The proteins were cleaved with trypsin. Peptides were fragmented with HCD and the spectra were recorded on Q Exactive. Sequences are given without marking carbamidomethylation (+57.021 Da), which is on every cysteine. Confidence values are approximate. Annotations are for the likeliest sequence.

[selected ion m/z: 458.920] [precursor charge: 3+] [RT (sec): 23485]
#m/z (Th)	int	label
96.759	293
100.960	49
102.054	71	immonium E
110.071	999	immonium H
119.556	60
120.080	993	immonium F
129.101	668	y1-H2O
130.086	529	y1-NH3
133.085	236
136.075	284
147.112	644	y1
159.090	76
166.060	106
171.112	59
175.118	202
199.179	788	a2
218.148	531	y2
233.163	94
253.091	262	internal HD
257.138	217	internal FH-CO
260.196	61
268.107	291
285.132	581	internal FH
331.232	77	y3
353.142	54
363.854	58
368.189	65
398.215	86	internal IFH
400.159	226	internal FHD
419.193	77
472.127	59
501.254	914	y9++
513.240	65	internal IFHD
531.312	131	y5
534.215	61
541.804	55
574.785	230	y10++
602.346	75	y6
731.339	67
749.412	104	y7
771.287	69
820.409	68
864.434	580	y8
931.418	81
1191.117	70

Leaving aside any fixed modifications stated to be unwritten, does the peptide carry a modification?
None.

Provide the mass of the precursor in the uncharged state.
M = (m/z − 1.00728) × 3 = 1373.738 Da.

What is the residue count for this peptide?
12 residues long.

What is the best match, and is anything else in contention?
IIFHDFAAEIAK
Confidence: 0.99

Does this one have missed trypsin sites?
Missed cleavages: none.